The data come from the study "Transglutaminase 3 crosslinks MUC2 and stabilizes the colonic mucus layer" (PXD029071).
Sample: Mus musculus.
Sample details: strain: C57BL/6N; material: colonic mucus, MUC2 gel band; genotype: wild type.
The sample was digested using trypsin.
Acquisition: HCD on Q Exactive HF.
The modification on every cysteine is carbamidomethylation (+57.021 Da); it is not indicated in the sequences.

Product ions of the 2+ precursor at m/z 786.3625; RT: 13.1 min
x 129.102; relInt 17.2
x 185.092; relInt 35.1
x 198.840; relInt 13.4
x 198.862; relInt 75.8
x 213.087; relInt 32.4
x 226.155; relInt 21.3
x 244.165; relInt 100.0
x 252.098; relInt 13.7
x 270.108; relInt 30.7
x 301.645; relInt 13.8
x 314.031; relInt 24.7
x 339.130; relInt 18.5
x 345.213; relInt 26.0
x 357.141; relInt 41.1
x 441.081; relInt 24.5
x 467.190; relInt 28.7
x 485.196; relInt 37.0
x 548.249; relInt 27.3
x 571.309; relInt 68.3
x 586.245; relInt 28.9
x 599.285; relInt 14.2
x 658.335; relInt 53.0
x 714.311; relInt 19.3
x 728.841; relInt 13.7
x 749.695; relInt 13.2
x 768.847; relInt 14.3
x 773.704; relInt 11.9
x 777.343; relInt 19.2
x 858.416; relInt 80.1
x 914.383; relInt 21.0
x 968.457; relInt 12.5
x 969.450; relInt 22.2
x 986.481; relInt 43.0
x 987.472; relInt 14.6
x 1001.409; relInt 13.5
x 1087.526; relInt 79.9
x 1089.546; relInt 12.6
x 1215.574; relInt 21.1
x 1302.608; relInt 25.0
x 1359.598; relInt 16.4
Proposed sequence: DPGSQTQAESPETPK (confidence 99%)
Formula: C64H102N18O28; Error: -0.4 ppm; Matched intensity: 78%; Bond coverage: 11 of 14; Species: Mus musculus; Specificity: one end was not made by the enzyme; Residues whose order the peaks leave open: A8-E9, P11-E12, P14-K15
Ions assigned: 129.102 (y1-H2O) | 185.092 (a2) | 213.087 (b2) | 226.155 (y2-H2O) | 244.165 (y2) | 252.098 (b3-H2O) | 270.108 (b3) | 339.130 (b4-H2O) | 345.213 (y3) | 357.141 (b4) | 467.190 (b5-H2O) | 485.196 (b5) | 571.309 (y5) | 586.245 (b6) | 599.285 (y11-H2O++) | 658.335 (y6) | 714.311 (b7) | 728.841 (y14++) | 777.343 (prec-H2O++) | 858.416 (y8) | 914.383 (b9) | 968.457 (y9-H2O) | 969.450 (y9-NH3) | 986.481 (y9) | 1001.409 (b10) | 1087.526 (y10) | 1215.574 (y11) | 1302.608 (y12)